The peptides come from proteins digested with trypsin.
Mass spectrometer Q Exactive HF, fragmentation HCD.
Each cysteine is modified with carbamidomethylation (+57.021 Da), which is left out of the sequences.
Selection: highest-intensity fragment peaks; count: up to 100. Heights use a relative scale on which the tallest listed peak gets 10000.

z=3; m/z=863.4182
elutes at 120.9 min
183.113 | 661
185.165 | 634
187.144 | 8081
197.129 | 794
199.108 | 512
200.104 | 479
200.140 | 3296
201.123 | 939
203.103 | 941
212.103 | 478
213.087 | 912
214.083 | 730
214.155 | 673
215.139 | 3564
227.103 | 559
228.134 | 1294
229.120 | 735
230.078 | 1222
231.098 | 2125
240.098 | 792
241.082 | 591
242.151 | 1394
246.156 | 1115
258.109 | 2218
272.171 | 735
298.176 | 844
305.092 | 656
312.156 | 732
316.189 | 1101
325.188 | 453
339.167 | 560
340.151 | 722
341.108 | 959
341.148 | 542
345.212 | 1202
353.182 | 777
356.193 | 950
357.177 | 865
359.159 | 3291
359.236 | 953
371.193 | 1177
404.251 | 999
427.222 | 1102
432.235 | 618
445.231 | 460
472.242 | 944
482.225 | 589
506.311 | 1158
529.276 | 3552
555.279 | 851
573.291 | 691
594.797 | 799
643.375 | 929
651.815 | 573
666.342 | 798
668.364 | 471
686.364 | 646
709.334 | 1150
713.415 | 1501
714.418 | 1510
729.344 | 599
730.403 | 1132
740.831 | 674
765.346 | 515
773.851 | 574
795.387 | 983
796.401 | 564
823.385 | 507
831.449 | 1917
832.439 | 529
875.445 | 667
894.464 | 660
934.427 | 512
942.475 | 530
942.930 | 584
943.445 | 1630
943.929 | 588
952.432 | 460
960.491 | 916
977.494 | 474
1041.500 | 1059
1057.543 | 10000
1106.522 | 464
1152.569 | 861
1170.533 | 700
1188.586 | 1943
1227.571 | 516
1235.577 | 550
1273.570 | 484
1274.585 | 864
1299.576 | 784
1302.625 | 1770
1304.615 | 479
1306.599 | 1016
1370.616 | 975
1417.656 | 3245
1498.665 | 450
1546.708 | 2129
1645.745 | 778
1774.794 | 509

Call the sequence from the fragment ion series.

In neutral form, the 3+ precursor at m/z 863.4182 has a mass of 2587.233 Da.

Series: y; read from: C-terminus; start: water plus a proton (19.018):
y2 246.156: +227.138 = a gap that could be A + R, or L/I + N, or Q + V
y3 359.236: +113.080 = L/I
y4 506.311: +147.075 = F
y5 643.375: +137.064 = H
y6 730.403: +87.028 = S
y7 831.449: +101.046 = T
y8 960.491: +129.042 = E
y9 1057.543: +97.052 = P
y10 1188.586: +131.043 = M
y11 1302.625: +114.039 = N
y12 1417.656: +115.031 = a mass that would fit D
y13 1546.708: +129.052 = E
The gap from the last y ion to the whole peptide (MH+) is 1041.53, which corresponds to an unread stretch

Beginning at a proton (1.007), read the b ions from the N-terminus:
b2 215.139: +214.132 = a gap that could be L/I + T
b3 316.189: +101.050 = T
b4 445.231: +129.042 = E
b5 573.291: +128.060 = Q
b6 686.364: +113.073 = L/I

Given the precursor mass, the b ion at 686.364 and the y ion at 1546.708 break bonds that are 356.18 apart: an unread stretch

Combined: [214.132]TEQL[356.18]E[115.031]NMPETSHFL[227.138]. These steps give only the mass of each gap. I and L are not distinguished.

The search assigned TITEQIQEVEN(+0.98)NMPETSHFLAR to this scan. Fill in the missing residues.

214.132 = TI (calculated 214.132)
356.18 = QEV (calculated 356.170)
115.031 = N(+0.98) (calculated 115.027)
227.138 = AR (calculated 227.138)
Peptide mass: 2587.222 Da (calculated).

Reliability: 0.98
Fragment assignments:
| m/z | ion |
|---|---|
| 246.16 | y2 |
| 359.24 | y3 |
| 506.31 | y4 |
| 643.38 | y5 |
| 730.40 | y6 |
| 831.45 | y7 |
| 960.49 | y8 |
| 1057.54 | y9 |
| 529.28 | y9++ |
| 1188.59 | y10 |
| 594.80 | y10++ |
| 1302.63 | y11 |
| 651.82 | y11++ |
| 1417.66 | y12 |
| 709.33 | y12++ |
| 1546.71 | y13 |
| 773.85 | y13++ |
| 1645.75 | y14 |
| 823.39 | y14++ |
| 1774.79 | y15 |
| 215.14 | b2 |
| 316.19 | b3 |
| 445.23 | b4 |
| 573.29 | b5 |
| 686.36 | b6 |
| 942.48 | y8-H2O |
| 472.24 | y8-NH3++ |
| 765.35 | y13-NH3++ |
| 942.93 | y16-H2O++ |
| 1235.58 | y21-NH3++ |
| 197.13 | b2-H2O |
| 298.18 | b3-H2O |
| 427.22 | b4-H2O |
| 555.28 | b5-H2O |
| 668.36 | b6-H2O |
| 187.14 | a2 |
| 199.11 | int. PE-CO |
| 201.12 | int. EV-CO |
| 203.10 | int. TE-CO |
| 213.09 | int. TE-H2O |
| 214.16 | int. QI-CO |
| 227.10 | int. PE |
| 229.12 | int. EV |
| 230.08 | int. N(+0.98)N |
| 231.10 | int. TE |
| 240.10 | int. EQ-H2O |
| 242.15 | int. QI |
| 258.11 | int. EQ |
| 339.17 | int. QEV-H2O |
| 341.15 | int. TEQ-H2O |
| 353.18 | int. EQI-H2O |
| 357.18 | int. QEV |
| 359.16 | int. TEQ |
| 371.19 | int. EQI |